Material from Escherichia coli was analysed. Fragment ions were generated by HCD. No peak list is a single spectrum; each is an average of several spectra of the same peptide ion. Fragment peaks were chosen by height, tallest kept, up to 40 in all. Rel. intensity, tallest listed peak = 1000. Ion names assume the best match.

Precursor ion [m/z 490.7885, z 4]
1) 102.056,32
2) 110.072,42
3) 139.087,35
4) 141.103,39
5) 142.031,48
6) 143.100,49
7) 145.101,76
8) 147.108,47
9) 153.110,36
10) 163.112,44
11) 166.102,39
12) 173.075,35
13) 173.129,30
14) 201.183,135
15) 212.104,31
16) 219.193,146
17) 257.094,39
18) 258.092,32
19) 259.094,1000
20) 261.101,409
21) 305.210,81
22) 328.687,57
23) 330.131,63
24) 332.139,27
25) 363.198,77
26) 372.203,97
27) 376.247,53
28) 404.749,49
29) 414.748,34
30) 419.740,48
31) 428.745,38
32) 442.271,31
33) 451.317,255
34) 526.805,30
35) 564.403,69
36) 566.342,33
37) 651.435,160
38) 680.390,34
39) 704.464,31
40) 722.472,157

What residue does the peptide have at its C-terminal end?
That is lysine (K).

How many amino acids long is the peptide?
12 residues.

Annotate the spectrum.
451.317 [y1 +K[iTRAQ8plex]], 566.342 [y2 +D], 680.390 [y3 +N], 442.271 [b1 +[iTRAQ8plex]-H], 328.687 [b3²⁺ +VD], 372.203 [b4²⁺ +S], 428.745 [b5²⁺ +L], 363.198 [b4-H2O²⁺], 419.740 [b5-H2O²⁺], 526.805 [b7-H2O²⁺], 110.072 [Imm-H], 305.210 [cleaved tag]

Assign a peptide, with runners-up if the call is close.
[iTRAQ8plex]-HVDSLITIPNDK[iTRAQ8plex]
How sure: confident

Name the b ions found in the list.
b1, b3, b4 and b5.

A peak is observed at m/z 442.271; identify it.
Ion: b1. m/z: 442.271. Corresponds to the first residue (H), charge 1+.

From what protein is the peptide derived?
Cell division protein FtsZ (ftsZ, P0A9A6), residues 156 to 167.